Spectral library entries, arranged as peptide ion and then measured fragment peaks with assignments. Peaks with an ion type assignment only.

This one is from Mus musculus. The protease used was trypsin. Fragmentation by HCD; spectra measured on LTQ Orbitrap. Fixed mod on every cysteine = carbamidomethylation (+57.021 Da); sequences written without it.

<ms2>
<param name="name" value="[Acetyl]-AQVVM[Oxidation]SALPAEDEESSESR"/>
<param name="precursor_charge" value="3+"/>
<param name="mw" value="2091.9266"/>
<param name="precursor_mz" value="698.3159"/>
<moz>1235.501 1138.454 1067.412 823.346 694.302 565.259 547.253 478.223 440.253 413.168 341.182 313.188 306.114 298.140 262.152 242.114 175.119</moz>
<i>763 320 403 355 443 473 121 139 608 217 777 133 126 164 449 999 594</i>
<label>"y(11)" "y(10)" "y(9)" "y(7)" "y(6)" "y(5)" "y(5)-18" "y(4)" "b(4)" "internal-PAED" "b(3)" "a(3)" "internal-M[Oxidation]SA" "internal-PAE" "y(2)" "b(2)" "y(1)"</label>
</ms2>
Probability: 0.99